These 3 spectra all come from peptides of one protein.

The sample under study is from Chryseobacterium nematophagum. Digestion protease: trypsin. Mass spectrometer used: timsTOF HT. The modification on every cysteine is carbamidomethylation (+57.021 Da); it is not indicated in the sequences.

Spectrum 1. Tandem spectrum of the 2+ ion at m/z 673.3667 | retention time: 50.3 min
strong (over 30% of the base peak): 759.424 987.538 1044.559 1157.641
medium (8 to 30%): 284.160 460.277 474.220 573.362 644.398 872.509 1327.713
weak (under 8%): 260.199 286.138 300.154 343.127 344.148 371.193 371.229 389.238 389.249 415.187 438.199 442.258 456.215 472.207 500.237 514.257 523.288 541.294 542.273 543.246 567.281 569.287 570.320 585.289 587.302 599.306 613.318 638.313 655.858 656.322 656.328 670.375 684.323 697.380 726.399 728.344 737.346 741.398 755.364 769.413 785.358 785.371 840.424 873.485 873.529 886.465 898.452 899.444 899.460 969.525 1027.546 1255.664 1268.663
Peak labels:
260.199: y2
284.160: b3-H2O
286.138: internal LGD
300.154: internal IDA
344.148: internal DID
371.193: internal DALA
371.229: y3-H2O
389.238: y3
460.277: y4
474.220: b5
570.320: y11-H2O²⁺
573.362: y5
587.302: b6
644.398: y6
684.323: b7-H2O
755.364: b8-H2O
759.424: y7
872.509: y8
969.525: y9-H2O
987.538: y9
1044.559: y10
1157.641: y11
Proposed peptide: STLGDIDALAELK (secure)

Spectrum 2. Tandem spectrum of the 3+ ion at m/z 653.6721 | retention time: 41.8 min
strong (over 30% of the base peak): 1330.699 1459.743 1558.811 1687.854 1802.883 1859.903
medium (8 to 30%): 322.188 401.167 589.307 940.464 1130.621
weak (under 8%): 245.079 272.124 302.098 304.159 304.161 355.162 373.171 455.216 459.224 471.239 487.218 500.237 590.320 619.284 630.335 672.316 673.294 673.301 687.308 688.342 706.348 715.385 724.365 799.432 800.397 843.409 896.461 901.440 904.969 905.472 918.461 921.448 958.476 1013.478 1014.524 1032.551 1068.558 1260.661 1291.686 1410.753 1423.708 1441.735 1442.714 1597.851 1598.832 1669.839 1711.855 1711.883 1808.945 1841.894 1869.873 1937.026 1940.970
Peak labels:
245.079: internal DE
272.124: b3
302.098: internal GDE
304.161: y2
373.171: a4
401.167: b4
500.237: b5
589.307: y4
630.335: y10²⁺
687.308: y5-NH3
800.397: y6-NH3
901.440: y7-NH3
918.461: y7
921.448: y16-H2O²⁺
1014.524: y8-NH3
1130.621: y9
1330.699: y11
1441.735: y12-H2O
1442.714: y12-NH3
1459.743: y12
1558.811: y13
1669.839: y14-H2O
1687.854: y14
1802.883: y15
1841.894: y16-H2O
1859.903: y16
Proposed peptide: VGDEVEAEVLTLDREER (probable)

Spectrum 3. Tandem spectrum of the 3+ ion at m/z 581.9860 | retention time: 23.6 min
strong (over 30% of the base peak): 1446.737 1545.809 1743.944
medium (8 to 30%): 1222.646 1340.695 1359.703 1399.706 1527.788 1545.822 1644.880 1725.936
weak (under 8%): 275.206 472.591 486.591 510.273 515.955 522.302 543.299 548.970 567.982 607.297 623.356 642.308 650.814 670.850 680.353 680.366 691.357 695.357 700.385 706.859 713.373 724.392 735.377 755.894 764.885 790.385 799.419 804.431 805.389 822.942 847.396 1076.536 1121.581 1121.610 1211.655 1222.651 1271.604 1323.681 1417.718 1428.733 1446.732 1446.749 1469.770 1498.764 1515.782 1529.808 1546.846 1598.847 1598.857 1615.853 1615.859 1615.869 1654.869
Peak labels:
275.206: y2
522.302: b5
623.356: b6
670.850: b12²⁺
680.353: y11²⁺
680.366: b7
735.377: b13²⁺
764.885: y13-NH3²⁺
799.419: b14²⁺
804.431: y6
822.942: y14²⁺
1121.581: y9
1211.655: b11
1222.646: y10
1323.681: b12-NH3
1340.695: b12
1359.703: y11
1428.733: y12-H2O
1446.732: y12
1527.788: y13-H2O
1545.809: y13
1644.880: y14
1743.944: precursor
Proposed peptide: VVVSHTGIFRDEEKK (secure)

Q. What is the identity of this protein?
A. Small ribosomal subunit protein bS1 (D1631_12990, A0A3M7L991).

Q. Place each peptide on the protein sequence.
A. VGDEVEAEVLTLDREER (355-371), VVVSHTGIFRDEEKK (543-557), STLGDIDALAELK (576-588).

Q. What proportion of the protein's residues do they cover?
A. The covered part amounts to 45 of 595 residues (8%).